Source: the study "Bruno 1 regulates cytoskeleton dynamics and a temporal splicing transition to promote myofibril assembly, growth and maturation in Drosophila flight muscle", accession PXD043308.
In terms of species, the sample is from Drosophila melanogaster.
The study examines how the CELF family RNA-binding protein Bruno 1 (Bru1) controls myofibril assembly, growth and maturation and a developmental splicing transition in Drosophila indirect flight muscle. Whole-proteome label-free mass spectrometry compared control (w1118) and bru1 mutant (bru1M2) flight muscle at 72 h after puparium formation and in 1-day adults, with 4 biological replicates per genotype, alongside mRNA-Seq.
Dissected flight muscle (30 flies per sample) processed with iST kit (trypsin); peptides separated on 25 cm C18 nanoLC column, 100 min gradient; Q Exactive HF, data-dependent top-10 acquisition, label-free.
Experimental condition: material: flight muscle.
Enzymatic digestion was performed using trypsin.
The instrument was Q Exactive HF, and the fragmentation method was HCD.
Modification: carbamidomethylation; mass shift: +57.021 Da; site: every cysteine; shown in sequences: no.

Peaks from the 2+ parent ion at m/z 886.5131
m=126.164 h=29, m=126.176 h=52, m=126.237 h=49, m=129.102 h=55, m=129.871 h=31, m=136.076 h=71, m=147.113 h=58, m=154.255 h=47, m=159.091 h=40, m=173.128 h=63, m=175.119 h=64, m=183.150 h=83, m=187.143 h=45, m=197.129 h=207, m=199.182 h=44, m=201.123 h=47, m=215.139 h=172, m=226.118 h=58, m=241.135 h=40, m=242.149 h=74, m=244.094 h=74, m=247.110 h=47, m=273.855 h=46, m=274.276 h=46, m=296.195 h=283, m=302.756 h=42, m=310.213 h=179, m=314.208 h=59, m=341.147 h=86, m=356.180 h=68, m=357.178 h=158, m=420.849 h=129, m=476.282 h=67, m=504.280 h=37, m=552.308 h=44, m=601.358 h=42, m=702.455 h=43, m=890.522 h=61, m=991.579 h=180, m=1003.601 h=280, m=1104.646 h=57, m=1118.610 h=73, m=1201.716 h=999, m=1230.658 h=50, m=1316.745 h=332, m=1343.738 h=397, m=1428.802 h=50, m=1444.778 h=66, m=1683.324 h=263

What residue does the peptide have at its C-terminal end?
The residue is arginine (R).

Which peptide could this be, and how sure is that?
LTLQDPLTSTLLTTVR
Reliability: 99%

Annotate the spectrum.
173.13 = internal-TV-CO; 175.12 = y1; 187.14 = a2; 197.13 = b2-H2O; 201.12 = internal-TV; 215.14 = b2; 242.15 = internal-LQ; 244.09 = internal-QD; 310.21 = b3-H2O; 341.15 = internal-QDP; 357.18 = internal-LQD; 476.28 = y4; 601.36 = y11^2+; 702.46 = y6; 890.52 = y8; 991.58 = y9; 1104.65 = y10; 1201.72 = y11; 1316.75 = y12; 1444.78 = y13

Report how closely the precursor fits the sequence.
Since the calculated m/z is 886.5118, the error works out to +1.4 ppm.